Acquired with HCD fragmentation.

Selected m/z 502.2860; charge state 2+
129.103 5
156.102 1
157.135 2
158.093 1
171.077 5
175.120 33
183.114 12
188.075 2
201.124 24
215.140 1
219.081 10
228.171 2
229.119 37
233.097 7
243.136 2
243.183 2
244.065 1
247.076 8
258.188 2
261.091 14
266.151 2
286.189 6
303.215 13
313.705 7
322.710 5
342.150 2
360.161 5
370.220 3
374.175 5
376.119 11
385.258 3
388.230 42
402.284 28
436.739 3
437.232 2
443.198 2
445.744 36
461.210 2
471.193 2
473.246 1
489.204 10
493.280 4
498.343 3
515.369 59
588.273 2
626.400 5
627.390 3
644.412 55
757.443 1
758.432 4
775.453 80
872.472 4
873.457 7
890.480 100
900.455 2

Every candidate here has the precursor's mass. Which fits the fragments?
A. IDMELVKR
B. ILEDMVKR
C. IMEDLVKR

IDMELVKR (A). Matched b and y ions by option: 14 for A, 5 for B and 9 for C.

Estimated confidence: 99%
Peaks accounted for:
- 158.093: y1-17
- 175.120: y1
- 201.124: a2
- 215.140: internal EL-28
- 219.081: internal DM-28
- 228.171: internal VK
- 229.119: b2
- 233.097: internal ME-28
- 243.136: internal EL
- 247.076: internal DM
- 258.188: y4^2
- 261.091: internal ME
- 286.189: y2-17
- 303.215: y2
- 313.705: y5-18^2
- 322.710: y5^2
- 342.150: b3-18
- 360.161: b3
- 374.175: internal MEL
- 376.119: internal DME
- 385.258: y3-17
- 388.230: y6^2
- 402.284: y3
- 436.739: y7-18^2
- 437.232: y7-17^2
- 445.744: y7^2
- 461.210: a4
- 471.193: b4-18
- 473.246: internal MELV
- 489.204: b4
- 493.280: prec-18^2
- 498.343: y4-17
- 515.369: y4
- 626.400: y5-18
- 627.390: y5-17
- 644.412: y5
- 757.443: y6-18
- 758.432: y6-17
- 775.453: y6
- 872.472: y7-18
- 873.457: y7-17
- 890.480: y7